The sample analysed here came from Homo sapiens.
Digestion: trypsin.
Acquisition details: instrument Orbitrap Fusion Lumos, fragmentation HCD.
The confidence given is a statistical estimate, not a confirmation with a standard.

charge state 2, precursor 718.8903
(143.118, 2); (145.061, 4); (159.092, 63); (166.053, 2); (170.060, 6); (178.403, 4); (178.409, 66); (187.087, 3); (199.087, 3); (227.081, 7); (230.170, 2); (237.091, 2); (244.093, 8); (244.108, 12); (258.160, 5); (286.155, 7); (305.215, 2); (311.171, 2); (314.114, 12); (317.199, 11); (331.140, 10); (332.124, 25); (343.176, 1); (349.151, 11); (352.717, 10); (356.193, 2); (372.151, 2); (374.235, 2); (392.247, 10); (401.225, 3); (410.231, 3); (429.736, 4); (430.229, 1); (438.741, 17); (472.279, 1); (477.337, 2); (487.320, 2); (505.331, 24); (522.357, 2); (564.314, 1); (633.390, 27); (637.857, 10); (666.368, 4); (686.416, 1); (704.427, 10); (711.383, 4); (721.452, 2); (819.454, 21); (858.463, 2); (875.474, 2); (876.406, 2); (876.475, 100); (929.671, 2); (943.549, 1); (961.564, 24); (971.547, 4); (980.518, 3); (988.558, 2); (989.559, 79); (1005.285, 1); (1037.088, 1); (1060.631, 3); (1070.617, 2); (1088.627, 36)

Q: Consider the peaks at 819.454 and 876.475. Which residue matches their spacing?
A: The match is glycine (G): gap 57.021, residue mass 57.021.

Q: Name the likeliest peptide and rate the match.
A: (tmtpro)-SIQADGLVWGS
Reliability: high, 99%

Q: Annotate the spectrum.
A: y3 = 349.151; b1 = 392.247; b2 = 505.331; b3 = 633.390; b4 = 704.427; b5 = 819.454; b6 = 876.475; b7 = 989.559; b8 = 1088.627; y2-H2O = 145.061; y3-H2O = 331.140; b2-H2O = 487.320; b4-H2O = 686.416; b6-H2O = 858.463; b7-H2O = 971.547; b8-H2O = 1070.617; a2 = 477.337; a7 = 961.564; a8 = 1060.631; int. ADG = 244.093; int. WG = 244.108; int. VW-CO = 258.160; int. VW = 286.155; int. VWG = 343.176; int. QADG = 372.151; imm(W) = 159.092; whole tag = 305.215

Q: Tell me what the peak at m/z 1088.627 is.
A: m/z 1088.627 = b8; the first 8 residues (SIQADGLV), charge 1+.